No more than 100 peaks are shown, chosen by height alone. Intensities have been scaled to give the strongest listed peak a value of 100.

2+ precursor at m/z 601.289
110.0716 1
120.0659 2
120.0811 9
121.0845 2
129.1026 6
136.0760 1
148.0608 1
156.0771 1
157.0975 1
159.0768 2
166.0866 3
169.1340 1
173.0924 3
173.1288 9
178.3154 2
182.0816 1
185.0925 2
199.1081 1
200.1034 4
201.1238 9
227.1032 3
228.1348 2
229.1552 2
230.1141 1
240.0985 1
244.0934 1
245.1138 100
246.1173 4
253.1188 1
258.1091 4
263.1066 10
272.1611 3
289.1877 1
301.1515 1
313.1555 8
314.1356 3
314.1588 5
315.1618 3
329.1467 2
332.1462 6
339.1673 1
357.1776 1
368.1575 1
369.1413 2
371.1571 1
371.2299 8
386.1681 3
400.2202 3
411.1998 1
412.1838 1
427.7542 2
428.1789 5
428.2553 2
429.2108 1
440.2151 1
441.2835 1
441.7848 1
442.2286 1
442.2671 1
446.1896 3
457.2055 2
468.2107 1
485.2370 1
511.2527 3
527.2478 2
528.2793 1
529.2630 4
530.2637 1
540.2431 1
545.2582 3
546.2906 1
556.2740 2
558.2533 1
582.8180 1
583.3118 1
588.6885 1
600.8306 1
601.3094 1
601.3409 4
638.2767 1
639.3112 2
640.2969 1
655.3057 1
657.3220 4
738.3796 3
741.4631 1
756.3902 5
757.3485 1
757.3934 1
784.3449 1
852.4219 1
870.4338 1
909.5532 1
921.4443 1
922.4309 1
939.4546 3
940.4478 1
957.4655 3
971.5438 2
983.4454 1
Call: SLAQEQVGGSPE - 99%
Modifications: none
Explained intensity: 67%
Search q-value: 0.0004
Neutral mass: 1200.563 Da
Specificity: one end was not made by the enzyme
Stretches of unproven order: S1-L2
Fragment assignments:
ion	m/z
y2	245.1138
a2	173.1288
b2	201.1238
int(VG-28)	129.1026
y3	332.1462
y5-18	428.1789
b7	756.3902
y2 M+1	246.1173
int(AQ)	200.1034
b6	657.3220
int(QE)	258.1091
b5	529.2630
y6	545.2582
b10-18	939.4546
y5	446.1896
y3-18	314.1356
b10	957.4655
b3	272.1611
int(QEQ)	386.1681
y2-18	227.1032
b5-18	511.2527
b4	400.2202
b7-18	738.3796
int(AQEQ)	457.2055
int(AQE)	329.1467
y6-18	527.2478
int(QV)	228.1348
b6-18	639.3112
int(SP)	185.0925
int(EQV-18)	339.1673
int(QE-18)	240.0985
y7-18	655.3057
y1	148.0608
int(LAQE)	442.2286
b9	870.4338
int(QE-28)	230.1141
y4-18	371.1571
int(QEQV)	485.2370
int(VG)	157.0975
b5 M+1	530.2637
y8-18	784.3449
y10-18	983.4454
int(QEQ-18)	368.1575
b6-17	640.2969
int(VGGS)	301.1515
b7 M+1	757.3934
b9-18	852.4219
int(EQV)	357.1776

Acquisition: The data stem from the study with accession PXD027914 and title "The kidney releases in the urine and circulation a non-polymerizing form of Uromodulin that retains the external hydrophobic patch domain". The sample was obtained from Homo sapiens. Experimental condition: method: Orbitrap Fusion Lumos, chymotrypsin digest, EThcD. The sample was digested using chymotrypsin. Method used for fragmentation: HCD.